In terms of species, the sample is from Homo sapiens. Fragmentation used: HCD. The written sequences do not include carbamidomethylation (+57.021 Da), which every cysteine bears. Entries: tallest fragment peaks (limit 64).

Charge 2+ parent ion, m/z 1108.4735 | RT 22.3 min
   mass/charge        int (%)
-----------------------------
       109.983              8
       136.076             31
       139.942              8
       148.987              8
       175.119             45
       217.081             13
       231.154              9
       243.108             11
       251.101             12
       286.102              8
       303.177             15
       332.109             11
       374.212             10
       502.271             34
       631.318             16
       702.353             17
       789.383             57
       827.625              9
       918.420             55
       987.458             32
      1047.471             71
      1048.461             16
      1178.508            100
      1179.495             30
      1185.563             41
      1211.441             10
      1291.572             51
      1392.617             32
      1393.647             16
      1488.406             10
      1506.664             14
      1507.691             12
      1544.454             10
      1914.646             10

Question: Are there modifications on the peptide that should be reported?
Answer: No, none to report.

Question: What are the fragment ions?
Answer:
136.076  immonium Y
175.119  y1
217.081  SE internal
243.108  QN internal
251.101  b2
303.177  y2
332.109  SED internal
374.212  y3
502.271  y4
631.318  y5
702.353  y6
789.383  y7
918.420  y8
1047.471  y9
1178.508  y10
1291.572  y11
1392.617  y12
1506.664  y13

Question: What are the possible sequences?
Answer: YSSEDQNTLMEESAEQAQR
Conf.: 99%

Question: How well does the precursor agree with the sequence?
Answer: That is an error of -0.5 ppm, since the calculated m/z is 1108.4740.

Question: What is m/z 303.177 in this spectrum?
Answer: The identity of the m/z 303.177 peak is y2: the last 2 residues (QR), charge 1+.

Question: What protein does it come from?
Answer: Dynamin-3 (DNM3, Q9UQ16), residues 706 to 724.